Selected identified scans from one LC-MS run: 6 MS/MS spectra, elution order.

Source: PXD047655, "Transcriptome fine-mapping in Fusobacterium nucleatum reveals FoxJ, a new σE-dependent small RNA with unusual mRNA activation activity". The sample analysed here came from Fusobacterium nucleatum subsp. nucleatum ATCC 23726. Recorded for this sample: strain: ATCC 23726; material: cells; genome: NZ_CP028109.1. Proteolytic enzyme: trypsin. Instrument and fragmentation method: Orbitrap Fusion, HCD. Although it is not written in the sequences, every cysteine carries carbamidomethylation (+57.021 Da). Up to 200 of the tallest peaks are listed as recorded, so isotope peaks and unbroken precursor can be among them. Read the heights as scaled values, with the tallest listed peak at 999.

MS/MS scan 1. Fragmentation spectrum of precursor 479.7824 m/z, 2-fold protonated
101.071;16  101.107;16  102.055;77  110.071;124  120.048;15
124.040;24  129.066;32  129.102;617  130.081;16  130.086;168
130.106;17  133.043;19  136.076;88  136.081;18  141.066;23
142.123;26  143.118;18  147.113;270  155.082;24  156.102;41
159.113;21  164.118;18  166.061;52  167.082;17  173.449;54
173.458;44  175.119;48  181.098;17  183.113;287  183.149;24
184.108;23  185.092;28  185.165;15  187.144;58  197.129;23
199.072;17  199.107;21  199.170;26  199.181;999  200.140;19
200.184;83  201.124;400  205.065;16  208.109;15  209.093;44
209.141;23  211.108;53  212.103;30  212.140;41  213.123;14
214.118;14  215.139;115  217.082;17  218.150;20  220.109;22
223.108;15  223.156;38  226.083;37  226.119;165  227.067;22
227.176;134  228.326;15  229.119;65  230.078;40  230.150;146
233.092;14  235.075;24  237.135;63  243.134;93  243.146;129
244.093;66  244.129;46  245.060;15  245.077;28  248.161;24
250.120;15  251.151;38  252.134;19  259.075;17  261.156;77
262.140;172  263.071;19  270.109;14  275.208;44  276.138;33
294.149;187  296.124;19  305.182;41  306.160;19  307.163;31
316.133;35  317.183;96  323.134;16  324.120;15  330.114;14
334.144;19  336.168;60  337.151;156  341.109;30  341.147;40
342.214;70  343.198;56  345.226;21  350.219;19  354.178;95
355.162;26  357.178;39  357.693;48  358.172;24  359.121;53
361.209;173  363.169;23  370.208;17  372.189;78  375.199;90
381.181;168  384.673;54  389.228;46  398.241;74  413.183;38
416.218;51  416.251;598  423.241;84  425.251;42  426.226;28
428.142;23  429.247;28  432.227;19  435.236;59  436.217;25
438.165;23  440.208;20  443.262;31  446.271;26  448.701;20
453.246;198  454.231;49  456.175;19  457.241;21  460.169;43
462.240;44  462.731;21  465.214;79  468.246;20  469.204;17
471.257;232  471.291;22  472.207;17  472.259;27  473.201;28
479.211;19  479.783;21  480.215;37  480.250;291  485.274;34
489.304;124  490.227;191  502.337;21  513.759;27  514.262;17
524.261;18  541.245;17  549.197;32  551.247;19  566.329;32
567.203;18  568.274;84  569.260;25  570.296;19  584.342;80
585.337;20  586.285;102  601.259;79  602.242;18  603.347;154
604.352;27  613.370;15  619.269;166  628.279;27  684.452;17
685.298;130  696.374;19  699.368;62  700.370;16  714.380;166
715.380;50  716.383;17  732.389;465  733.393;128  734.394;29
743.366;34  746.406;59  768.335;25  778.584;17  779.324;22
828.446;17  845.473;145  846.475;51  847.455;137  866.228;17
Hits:
#1 LIENKVDK, 99%
Fragment annotation: 147.11 [y1]; 262.14 [y2]; 361.21 [y3]; 489.30 [y4]; 603.35 [y5]; 732.39 [y6]; 845.47 [y7]; 423.24 [y7++]; 227.18 [b2]; 129.10 [y1-H2O]; 130.09 [y1-NH3]; 244.13 [y2-H2O]; 343.20 [y3-H2O]; 471.29 [y4-H2O]; 585.34 [y5-H2O]; 714.38 [y6-H2O]; 357.69 [y6-H2O++]; 828.45 [y7-NH3]; 199.18 [a2]; 479.78 [parent++]; 342.21 [int(NKV)]; 354.18 [int(ENK-H2O)]; 357.18 [int(IEN)]; 372.19 [int(ENK)]; 457.24 [int(NKVD)]; 471.26 [int(ENKV)]; 485.27 [int(IENK)]; 101.11 [imm. K]; 102.06 [imm. E]; 130.11 [y1-H2O isotope]; 200.18 [a2 isotope]; 472.26 [int(ENKV) isotope]; 604.35 [y5 isotope]; 715.38 [y6-H2O isotope]; 716.38 [y6-H2O 2nd isotope]; 733.39 [y6 isotope]; 734.39 [y6 2nd isotope]; 846.48 [y7 isotope]

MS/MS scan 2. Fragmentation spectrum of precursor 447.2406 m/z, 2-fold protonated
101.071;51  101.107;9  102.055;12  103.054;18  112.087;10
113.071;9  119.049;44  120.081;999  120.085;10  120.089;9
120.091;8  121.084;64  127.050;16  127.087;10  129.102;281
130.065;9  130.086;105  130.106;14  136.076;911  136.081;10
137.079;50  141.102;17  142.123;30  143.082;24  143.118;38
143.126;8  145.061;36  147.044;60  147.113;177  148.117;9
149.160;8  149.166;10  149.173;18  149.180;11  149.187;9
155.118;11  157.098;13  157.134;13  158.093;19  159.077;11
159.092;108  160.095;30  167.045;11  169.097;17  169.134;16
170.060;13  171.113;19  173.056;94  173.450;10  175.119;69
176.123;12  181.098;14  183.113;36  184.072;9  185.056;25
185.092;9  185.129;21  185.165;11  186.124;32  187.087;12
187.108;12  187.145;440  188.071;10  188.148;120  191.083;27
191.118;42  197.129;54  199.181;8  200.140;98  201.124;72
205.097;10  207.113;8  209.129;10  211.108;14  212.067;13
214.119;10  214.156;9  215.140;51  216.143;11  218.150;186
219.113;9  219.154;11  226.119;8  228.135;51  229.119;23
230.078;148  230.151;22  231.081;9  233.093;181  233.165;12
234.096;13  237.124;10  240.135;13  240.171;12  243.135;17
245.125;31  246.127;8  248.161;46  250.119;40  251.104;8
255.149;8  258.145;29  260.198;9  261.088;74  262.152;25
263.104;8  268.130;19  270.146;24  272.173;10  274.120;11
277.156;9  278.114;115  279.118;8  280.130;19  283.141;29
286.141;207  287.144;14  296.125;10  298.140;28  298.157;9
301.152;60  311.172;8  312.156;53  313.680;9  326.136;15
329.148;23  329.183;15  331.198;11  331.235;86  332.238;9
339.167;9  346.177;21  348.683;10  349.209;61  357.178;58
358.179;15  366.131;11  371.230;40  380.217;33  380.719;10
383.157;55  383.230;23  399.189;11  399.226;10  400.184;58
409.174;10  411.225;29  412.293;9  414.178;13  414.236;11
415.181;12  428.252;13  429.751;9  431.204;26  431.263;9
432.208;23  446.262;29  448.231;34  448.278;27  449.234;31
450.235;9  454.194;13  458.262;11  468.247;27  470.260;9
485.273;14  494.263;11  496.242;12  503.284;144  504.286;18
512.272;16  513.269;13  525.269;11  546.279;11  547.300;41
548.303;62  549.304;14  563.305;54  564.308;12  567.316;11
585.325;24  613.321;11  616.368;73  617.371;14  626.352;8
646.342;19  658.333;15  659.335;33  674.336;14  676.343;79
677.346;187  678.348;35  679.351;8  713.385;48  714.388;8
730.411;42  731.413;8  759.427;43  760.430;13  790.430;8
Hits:
#1 YNIGDIAK, 99%
Fragment annotation: 147.11 [y1]; 218.15 [y2]; 331.24 [y3]; 503.28 [y5]; 616.37 [y6]; 730.41 [y7]; 278.11 [b2]; 129.10 [y1-H2O]; 130.09 [y1-NH3]; 200.14 [y2-H2O]; 201.12 [y2-NH3]; 428.25 [y4-H2O]; 485.27 [y5-H2O]; 713.39 [y7-NH3]; 261.09 [b2-NH3]; 250.12 [a2]; 286.14 [int(IGD)]; 357.18 [int(GDIA)]; 399.23 [int(IGDI)]; 400.18 [int(NIGD)]; 101.11 [imm. K]; 136.08 [imm. Y]; 130.11 [y1-H2O isotope]; 137.08 [imm. Y isotope]; 148.12 [y1 isotope]; 219.15 [y2 isotope]; 279.12 [b2 isotope]; 287.14 [int(IGD) isotope]; 332.24 [y3 isotope]; 358.18 [int(GDIA) isotope]; 504.29 [y5 isotope]; 617.37 [y6 isotope]; 714.39 [y7-NH3 isotope]; 731.41 [y7 isotope]

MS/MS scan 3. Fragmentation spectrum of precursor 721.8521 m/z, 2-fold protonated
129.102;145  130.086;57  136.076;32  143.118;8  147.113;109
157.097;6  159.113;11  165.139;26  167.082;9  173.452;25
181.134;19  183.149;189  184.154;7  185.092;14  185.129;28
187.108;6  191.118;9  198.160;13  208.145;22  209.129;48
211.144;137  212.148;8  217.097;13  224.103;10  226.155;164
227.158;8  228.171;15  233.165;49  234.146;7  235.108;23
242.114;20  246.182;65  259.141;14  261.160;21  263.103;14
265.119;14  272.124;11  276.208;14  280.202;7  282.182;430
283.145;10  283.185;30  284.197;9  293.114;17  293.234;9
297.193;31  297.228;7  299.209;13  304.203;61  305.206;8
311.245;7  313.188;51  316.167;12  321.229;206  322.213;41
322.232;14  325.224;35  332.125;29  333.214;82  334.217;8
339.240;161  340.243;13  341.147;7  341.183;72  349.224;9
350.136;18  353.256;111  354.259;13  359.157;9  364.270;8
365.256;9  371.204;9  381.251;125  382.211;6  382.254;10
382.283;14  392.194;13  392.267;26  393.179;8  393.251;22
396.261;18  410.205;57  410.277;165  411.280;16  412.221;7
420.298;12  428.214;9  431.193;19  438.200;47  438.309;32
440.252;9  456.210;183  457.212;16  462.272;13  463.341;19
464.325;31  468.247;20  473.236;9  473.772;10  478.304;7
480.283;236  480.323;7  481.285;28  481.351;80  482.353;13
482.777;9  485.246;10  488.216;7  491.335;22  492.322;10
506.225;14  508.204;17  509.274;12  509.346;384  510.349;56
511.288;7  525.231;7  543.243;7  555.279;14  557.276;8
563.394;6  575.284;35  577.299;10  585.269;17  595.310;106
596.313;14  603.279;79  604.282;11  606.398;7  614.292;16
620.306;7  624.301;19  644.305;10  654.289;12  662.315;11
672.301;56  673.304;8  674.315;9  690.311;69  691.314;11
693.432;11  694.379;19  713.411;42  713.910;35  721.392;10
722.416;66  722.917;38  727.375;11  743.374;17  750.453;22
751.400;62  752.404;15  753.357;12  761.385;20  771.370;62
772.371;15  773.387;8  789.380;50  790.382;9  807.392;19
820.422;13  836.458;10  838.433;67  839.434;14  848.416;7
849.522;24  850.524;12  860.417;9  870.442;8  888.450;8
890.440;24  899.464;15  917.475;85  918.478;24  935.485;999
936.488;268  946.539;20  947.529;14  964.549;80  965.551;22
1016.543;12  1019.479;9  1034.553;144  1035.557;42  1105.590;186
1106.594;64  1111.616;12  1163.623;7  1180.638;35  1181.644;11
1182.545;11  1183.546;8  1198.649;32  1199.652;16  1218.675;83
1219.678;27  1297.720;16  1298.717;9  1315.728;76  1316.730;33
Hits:
#1 LFYEYIENHSK, 90%
Fragment annotation: 147.11 [y1]; 234.15 [y2]; 371.20 [y3]; 485.25 [y4]; 614.29 [y5]; 727.38 [y6]; 890.44 [y7]; 1019.48 [y8]; 1182.55 [y9]; 261.16 [b2]; 129.10 [y1-H2O]; 130.09 [y1-NH3]; 233.17 [a2]; 136.08 [imm. Y]; 1183.55 [y9 isotope]
Further peaks fit a co-eluting peptide: KPIAVPSGVDFSVK (2+), giving 226.16 [b2]; 246.18 [y2]; 333.21 [y3]; 339.24 [b3]; 410.28 [b4]; 480.28 [y4]; 509.35 [b5]; 595.31 [y5]; 606.40 [b6]; 693.43 [b7]; 694.38 [y6]; 750.45 [b8]; 751.40 [y7]; 838.43 [y8]; 849.52 [b9]; 935.49 [y9]; 964.55 [b10]; 1034.55 [y10]; 1105.59 [y11]; 1111.62 [b11]; 1198.65 [b12]; 1218.68 [y12]; 1297.72 [b13]; 1315.73 [y13]

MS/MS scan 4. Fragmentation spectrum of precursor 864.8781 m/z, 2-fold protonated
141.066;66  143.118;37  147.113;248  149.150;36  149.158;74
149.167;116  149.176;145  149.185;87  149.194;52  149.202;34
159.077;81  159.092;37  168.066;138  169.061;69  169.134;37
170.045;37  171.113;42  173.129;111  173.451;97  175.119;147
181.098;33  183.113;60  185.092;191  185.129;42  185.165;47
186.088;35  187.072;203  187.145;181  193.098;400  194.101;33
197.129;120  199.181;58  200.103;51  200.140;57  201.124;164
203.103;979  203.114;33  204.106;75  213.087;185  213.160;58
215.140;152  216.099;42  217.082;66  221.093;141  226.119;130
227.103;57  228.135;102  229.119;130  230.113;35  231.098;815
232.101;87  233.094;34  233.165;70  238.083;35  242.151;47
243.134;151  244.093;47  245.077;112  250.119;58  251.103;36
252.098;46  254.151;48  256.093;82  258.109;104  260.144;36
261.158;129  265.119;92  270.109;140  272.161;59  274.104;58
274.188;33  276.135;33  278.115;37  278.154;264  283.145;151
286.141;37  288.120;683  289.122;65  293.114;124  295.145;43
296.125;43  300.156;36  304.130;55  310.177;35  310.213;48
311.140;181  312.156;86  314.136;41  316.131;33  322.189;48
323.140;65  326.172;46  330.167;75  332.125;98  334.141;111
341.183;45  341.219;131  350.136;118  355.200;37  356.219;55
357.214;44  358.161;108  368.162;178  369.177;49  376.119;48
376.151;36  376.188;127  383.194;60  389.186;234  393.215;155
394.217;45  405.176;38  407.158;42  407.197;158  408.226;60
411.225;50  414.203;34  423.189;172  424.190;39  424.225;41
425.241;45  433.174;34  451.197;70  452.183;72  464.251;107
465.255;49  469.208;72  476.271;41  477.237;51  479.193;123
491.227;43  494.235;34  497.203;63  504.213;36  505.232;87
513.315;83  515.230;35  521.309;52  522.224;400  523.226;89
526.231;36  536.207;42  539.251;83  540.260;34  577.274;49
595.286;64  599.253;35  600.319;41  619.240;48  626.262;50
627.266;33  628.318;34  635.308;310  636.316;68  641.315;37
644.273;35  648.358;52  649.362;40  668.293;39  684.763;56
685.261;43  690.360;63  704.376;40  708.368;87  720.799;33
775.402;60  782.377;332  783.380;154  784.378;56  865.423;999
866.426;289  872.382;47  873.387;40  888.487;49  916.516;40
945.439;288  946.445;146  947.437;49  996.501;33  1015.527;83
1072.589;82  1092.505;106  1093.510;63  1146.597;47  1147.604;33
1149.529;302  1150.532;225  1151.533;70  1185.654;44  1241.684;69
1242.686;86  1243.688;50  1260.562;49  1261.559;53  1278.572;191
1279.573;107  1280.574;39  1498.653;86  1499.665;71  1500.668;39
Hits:
#1 TEGYEGFYFLDEMK, 99%
Fragment annotation: 147.11 [y1]; 278.15 [y2]; 407.20 [y3]; 522.22 [y4]; 635.31 [y5]; 782.38 [y6]; 945.44 [y7]; 1092.51 [y8]; 1149.53 [y9]; 1278.57 [y10]; 1498.65 [y12]; 231.10 [b2]; 288.12 [b3]; 260.14 [y2-H2O]; 389.19 [y3-H2O]; 504.21 [y4-H2O]; 1260.56 [y10-H2O]; 213.09 [b2-H2O]; 270.11 [b3-H2O]; 433.17 [b4-H2O]; 619.24 [b6-H2O]; 203.10 [a2]; 159.08 [int(EG-CO)]; 169.06 [int(EG-H2O)]; 187.07 [int(EG)]; 193.10 [int(GY-CO)]; 201.12 [int(LD-CO)]; 217.08 [int(DE-CO)]; 221.09 [int(GY)]; 229.12 [int(LD)]; 233.17 [int(FL-CO)]; 245.08 [int(DE)]; 261.16 [int(FL)]; 265.12 [int(YE-CO)]; 283.15 [int(FY-CO)]; 293.11 [int(YE)]; 311.14 [int(FY)]; 316.13 [int(EGF-H2O)]; 332.13 [int(EGY-H2O)]; 334.14 [int(EGF)]; 350.14 [int(EGY)]; 358.16 [int(LDE)]; 368.16 [int(GFY)]; 376.12 [int(DEM)]; 376.19 [int(FLD)]; 407.16 [int(GYEG)]; 424.23 [int(YFL)]; 497.20 [int(YEGF)]; 505.23 [int(FLDE)]; 515.23 [int(GFYF)]; 539.25 [int(YFLD)]; 194.10 [int(GY-CO) isotope]; 204.11 [a2 isotope]; 232.10 [b2 isotope]; 289.12 [b3 isotope]; 523.23 [y4 isotope]; 636.32 [y5 isotope]; 783.38 [y6 isotope]; 784.38 [y6 2nd isotope]; 946.45 [y7 isotope]; 1093.51 [y8 isotope]; 1150.53 [y9 isotope]; 1151.53 [y9 2nd isotope]; 1261.56 [y10-H2O isotope]; 1279.57 [y10 isotope]; 1280.57 [y10 2nd isotope]; 1499.67 [y12 isotope]; 1500.67 [y12 2nd isotope]

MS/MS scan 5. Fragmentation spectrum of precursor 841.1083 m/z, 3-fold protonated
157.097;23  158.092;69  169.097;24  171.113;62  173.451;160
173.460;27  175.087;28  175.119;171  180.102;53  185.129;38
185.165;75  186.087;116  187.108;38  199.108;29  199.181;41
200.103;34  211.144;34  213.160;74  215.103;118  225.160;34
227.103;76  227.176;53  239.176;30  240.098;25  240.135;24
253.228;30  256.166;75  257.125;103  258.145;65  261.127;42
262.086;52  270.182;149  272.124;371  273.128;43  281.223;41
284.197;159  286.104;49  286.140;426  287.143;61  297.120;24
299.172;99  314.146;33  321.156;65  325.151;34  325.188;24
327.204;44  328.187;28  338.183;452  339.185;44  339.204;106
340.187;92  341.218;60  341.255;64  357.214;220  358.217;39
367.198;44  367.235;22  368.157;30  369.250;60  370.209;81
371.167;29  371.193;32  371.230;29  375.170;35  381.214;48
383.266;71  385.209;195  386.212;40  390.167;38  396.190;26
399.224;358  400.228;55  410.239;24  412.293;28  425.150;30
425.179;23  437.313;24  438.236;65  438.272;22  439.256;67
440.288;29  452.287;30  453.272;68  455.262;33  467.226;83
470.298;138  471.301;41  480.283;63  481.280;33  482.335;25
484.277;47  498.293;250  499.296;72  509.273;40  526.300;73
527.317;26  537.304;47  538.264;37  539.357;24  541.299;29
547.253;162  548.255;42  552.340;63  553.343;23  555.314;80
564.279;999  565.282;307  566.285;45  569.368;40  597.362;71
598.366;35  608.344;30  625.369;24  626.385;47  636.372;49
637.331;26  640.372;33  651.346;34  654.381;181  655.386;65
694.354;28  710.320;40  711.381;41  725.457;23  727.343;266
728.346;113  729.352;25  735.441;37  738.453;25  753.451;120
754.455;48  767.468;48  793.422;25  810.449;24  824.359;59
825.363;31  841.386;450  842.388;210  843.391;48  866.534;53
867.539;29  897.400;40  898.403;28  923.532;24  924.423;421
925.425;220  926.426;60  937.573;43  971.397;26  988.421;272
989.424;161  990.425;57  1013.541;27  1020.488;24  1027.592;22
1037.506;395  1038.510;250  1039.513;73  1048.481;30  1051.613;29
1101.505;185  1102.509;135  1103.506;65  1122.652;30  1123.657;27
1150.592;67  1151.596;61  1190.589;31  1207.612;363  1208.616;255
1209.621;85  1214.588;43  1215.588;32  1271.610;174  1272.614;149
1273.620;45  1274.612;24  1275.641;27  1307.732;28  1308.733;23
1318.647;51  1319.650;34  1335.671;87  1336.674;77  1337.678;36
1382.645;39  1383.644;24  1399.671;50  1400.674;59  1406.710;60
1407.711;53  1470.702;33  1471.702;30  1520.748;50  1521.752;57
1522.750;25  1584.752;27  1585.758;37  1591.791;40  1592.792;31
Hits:
#1 VDGLLVGVIANAQGLLM(+15.99)NYPEYR, 99%
Fragment annotation: 175.12 [y1]; 338.18 [y2]; 467.23 [y3]; 564.28 [y4]; 727.34 [y5]; 988.42 [y7]; 1101.51 [y8]; 1214.59 [y9]; 1271.61 [y10]; 1399.67 [y11]; 1470.70 [y12]; 1584.75 [y13]; 215.10 [b2]; 272.12 [b3]; 385.21 [b4]; 498.29 [b5]; 597.36 [b6]; 654.38 [b7]; 753.45 [b8]; 866.53 [b9]; 937.57 [b10]; 1051.61 [b11]; 1122.65 [b12]; 1307.73 [b14]; 158.09 [y1-NH3]; 321.16 [y2-NH3]; 547.25 [y4-NH3]; 710.32 [y5-NH3]; 824.36 [y6-NH3]; 924.42 [y7-CH4SO]; 971.40 [y7-NH3]; 1037.51 [y8-CH4SO]; 1150.59 [y9-CH4SO]; 1207.61 [y10-CH4SO]; 1335.67 [y11-CH4SO]; 1382.65 [y11-NH3]; 1406.71 [y12-CH4SO]; 1520.75 [y13-CH4SO]; 1591.79 [y14-CH4SO]; 367.20 [b4-H2O]; 480.28 [b5-H2O]; 636.37 [b7-H2O]; 735.44 [b8-H2O]; 187.11 [a2]; 357.21 [a4]; 470.30 [a5]; 569.37 [a6]; 626.39 [a7]; 725.46 [a8]; 157.10 [int(VG)]; 171.11 [int(GL)]; 185.13 [int(IA)]; 185.17 [int(LV-CO)]; 186.09 [int(AN)]; 199.11 [int(PE-CO)]; 199.18 [int(LL-CO)]; 200.10 [int(AQ)]; 213.16 [int(LV)]; 227.10 [int(PE)]; 227.18 [int(LL)]; 256.17 [int(VGV)]; 257.13 [int(ANA)]; 261.13 [int(LM(+15.99))]; 262.09 [int(M(+15.99)N)]; 270.18 [int(LVG)]; 284.20 [int(GLL)]; 286.14 [int(DGL)]; 299.17 [int(IAN)]; 314.15 [int(NAQ)]; 341.22 [int(GVIA)]; 369.25 [int(LVGV)]; 370.21 [int(IANA)]; 371.17 [int(NAQG)]; 375.17 [int(LM(+15.99)N)]; 383.27 [int(GLLV)]; 390.17 [int(YPE)]; 399.22 [int(DGLL)]; 425.15 [int(M(+15.99)NY)]; 273.13 [b3 isotope]; 287.14 [int(DGL) isotope]; 339.19 [y2 isotope]; 358.22 [a4 isotope]; 386.21 [b4 isotope]; 400.23 [int(DGLL) isotope]; 471.30 [a5 isotope]; 499.30 [b5 isotope]; 548.26 [y4-NH3 isotope]; 565.28 [y4 isotope]; 566.29 [y4 2nd isotope]; 598.37 [b6 isotope]; 655.39 [b7 isotope]; 728.35 [y5 isotope]; 729.35 [y5 2nd isotope]; 754.46 [b8 isotope]; 825.36 [y6-NH3 isotope]; 867.54 [b9 isotope]; 925.43 [y7-CH4SO isotope]; 926.43 [y7-CH4SO 2nd isotope]; 989.42 [y7 isotope]; 990.43 [y7 2nd isotope]; 1038.51 [y8-CH4SO isotope]; 1039.51 [y8-CH4SO 2nd isotope]; 1102.51 [y8 isotope]; 1103.51 [y8 2nd isotope]; 1123.66 [b12 isotope]; 1151.60 [y9-CH4SO isotope]; 1208.62 [y10-CH4SO isotope]; 1209.62 [y10-CH4SO 2nd isotope]; 1215.59 [y9 isotope]; 1272.61 [y10 isotope]; 1273.62 [y10 2nd isotope]; 1308.73 [b14 isotope]; 1336.67 [y11-CH4SO isotope]; 1337.68 [y11-CH4SO 2nd isotope]; 1383.64 [y11-NH3 isotope]; 1400.67 [y11 isotope]; 1407.71 [y12-CH4SO isotope]; 1471.70 [y12 isotope]; 1521.75 [y13-CH4SO isotope]; 1522.75 [y13-CH4SO 2nd isotope]; 1585.76 [y13 isotope]; 1592.79 [y14-CH4SO isotope]

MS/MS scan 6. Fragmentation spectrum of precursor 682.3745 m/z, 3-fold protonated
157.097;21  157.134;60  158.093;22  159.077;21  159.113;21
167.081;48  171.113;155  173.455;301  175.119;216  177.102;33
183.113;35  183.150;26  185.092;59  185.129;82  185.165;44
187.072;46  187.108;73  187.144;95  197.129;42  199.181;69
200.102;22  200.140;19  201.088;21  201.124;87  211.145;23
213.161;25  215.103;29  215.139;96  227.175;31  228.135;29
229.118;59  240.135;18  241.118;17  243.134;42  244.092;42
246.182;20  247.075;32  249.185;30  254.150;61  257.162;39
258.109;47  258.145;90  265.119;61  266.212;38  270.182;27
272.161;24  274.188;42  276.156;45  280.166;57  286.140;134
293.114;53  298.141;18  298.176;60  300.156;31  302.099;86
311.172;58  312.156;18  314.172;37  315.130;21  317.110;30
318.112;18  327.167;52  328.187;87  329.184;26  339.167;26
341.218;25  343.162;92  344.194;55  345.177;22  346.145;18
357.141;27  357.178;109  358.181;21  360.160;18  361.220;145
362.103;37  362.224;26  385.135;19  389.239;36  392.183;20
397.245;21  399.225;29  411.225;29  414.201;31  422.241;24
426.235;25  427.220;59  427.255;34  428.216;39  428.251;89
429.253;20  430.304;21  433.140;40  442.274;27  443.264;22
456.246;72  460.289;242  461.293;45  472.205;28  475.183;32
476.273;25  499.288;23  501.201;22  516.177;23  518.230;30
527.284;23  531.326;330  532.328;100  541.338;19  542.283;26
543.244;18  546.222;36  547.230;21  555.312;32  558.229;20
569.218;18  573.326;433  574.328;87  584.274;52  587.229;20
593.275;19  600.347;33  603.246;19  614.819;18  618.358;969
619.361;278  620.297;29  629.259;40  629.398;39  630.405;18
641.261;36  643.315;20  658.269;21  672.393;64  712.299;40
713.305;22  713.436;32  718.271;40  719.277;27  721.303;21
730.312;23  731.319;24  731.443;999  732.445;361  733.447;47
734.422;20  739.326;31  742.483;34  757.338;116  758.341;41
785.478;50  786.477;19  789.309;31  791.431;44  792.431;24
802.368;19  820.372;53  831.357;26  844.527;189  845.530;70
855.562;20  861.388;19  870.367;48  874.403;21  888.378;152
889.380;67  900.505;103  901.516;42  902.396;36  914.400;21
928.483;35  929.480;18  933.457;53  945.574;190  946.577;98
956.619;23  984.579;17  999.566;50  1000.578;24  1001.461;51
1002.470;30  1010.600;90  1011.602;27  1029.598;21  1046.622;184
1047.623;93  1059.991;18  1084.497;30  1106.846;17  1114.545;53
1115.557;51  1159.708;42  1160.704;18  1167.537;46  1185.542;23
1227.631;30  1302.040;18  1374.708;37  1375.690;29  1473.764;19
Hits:
#1 YEVDLAELIVDIVPSIEK, 90%
Fragment annotation: 276.16 [y2]; 389.24 [y3]; 476.27 [y4]; 573.33 [y5]; 672.39 [y6]; 785.48 [y7]; 900.51 [y8]; 999.57 [y9]; 293.11 [b2]; 392.18 [b3]; 620.30 [b5]; 820.37 [b7]; 933.46 [b8]; 258.15 [y2-H2O]; 555.31 [y5-H2O]; 328.19 [y6-NH3++]; 802.37 [b7-H2O]; 265.12 [a2]; 574.33 [y5 isotope]; 786.48 [y7 isotope]; 901.52 [y8 isotope]
Further peaks fit a co-eluting peptide: VANGIADDMLTTIISAVSVR (3+), giving 171.11 [b2]; 175.12 [y1]; 274.19 [y2]; 361.22 [y3]; 460.29 [y4]; 531.33 [y5]; 618.36 [y6]; 731.44 [y7]; 844.53 [y8]; 945.57 [y9]; 1046.62 [y10]; 1159.71 [y11]